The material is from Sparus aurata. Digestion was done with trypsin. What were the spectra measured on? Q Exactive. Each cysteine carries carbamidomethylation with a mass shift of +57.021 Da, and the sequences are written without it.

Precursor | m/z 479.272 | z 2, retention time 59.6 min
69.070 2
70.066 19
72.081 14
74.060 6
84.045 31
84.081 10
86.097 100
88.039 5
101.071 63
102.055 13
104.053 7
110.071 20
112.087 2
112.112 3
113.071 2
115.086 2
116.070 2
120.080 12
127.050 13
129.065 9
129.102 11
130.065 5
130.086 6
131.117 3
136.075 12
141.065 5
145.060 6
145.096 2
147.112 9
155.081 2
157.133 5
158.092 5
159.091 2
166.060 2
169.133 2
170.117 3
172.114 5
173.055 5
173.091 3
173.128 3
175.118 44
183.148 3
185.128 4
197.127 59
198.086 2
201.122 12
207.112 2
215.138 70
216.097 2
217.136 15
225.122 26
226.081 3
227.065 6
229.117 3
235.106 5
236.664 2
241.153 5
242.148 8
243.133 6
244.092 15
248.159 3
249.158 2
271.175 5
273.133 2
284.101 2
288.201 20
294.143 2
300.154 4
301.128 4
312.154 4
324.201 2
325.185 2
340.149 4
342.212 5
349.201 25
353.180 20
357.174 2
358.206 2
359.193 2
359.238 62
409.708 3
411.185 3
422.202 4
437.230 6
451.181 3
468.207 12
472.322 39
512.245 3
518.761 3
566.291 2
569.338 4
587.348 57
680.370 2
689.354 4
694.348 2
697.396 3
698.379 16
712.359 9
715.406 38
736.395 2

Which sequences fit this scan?
1) ELQDIALR, confident, 99%

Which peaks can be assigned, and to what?
immonium E-H2O (84.045), immonium L/I (86.097), immonium D (88.039), immonium Q (101.071), a_1 (102.055), immonium R-NH3 (112.087), int IA-CO (157.133), y_1-NH3 (158.092), y_1 (175.118), int IA (185.128), int DI-CO (201.122), a_2 (215.138), int QD-CO (216.097), b_2-H2O (225.122), int DI (229.117), y_4 2+ (236.664), int LQ (242.148), b_2 (243.133), int QD (244.092), y_2-NH3 (271.175), y_2 (288.201), int DIA (300.154), y_3-NH3 (342.212), y_6-H2O 2+ (349.201), b_3-H2O (353.180), int LQD (357.174), y_6 2+ (358.206), y_3 (359.238), b_4-H2O (468.207), y_4 (472.322), y_5-H2O (569.338), y_5 (587.348), y_6-H2O (697.396), y_6-NH3 (698.379), y_6 (715.406)

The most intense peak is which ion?
The signal at m/z 86.097 corresponds to immonium L/I, namely the immonium ion of leucine or isoleucine.